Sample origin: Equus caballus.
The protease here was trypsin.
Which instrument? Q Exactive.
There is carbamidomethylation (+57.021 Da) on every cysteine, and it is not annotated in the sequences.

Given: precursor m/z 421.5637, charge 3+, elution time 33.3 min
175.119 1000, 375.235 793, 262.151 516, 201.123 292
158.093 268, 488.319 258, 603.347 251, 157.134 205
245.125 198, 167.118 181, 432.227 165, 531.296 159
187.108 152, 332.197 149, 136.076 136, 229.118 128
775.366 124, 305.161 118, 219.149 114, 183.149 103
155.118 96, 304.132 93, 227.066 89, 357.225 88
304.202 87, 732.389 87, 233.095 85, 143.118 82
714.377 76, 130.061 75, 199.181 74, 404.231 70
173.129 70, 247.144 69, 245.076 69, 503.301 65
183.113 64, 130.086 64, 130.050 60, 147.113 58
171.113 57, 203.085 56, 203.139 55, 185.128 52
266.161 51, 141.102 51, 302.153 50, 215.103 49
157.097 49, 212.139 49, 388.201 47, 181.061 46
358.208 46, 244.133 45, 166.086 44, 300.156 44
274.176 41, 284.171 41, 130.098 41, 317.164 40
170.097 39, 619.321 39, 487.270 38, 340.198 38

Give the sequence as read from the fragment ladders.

Precursor m/z 421.5637 at 3+ works out to 1261.669 Da neutral mass.

The y series is read from the C-terminus and starts from water plus a proton (19.018):
y1 175.119: +156.101 = R
y2 262.151: +87.032 = S
y3 375.235: +113.084 = L/I
y4 488.319: +113.084 = L/I
y5 603.347: +115.028 = D
y6 732.389: +129.042 = E
Final y -> MH+: 530.29 = a gap, left open

b ladder (N-terminus first), start = proton (1.007):
b? 432.227: +431.220 = a gap, left open
b? 531.296: +99.069 = V
b? 775.366: +244.070 = a gap that may be D + E, or M(+15.99) + P (this step gives no order)

Partial sequence: [431.220]VEDLLSR. L = Leu or Ile.

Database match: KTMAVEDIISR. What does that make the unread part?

KTMA accounts for the 431.220 gap (calc. 431.220).
Total: 1261.670 Da calculated, 1261.669 Da from the precursor.

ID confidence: high, 99%
Peak labels: 175.119 (y1), 262.151 (y2), 375.235 (y3), 488.319 (y4), 603.347 (y5), 732.389 (y6), 432.227 (b4), 531.296 (b5), 775.366 (b7), 158.093 (y1-NH3), 245.125 (y2-NH3), 357.225 (y3-H2O), 358.208 (y3-NH3), 714.377 (y6-H2O), 212.139 (b2-H2O), 404.231 (a4), 503.301 (a5), 143.118 (internal-AV-CO), 171.113 (internal-AV), 173.129 (internal-IS-CO), 183.113 (internal-IS-H2O), 201.123 (internal-IS), 203.085 (internal-MA), 227.066 (internal-ED-H2O), 229.118 (internal-VE), 233.095 (internal-TM), 245.076 (internal-ED), 300.156 (internal-AVE), 302.153 (internal-MAV), 304.132 (internal-TMA)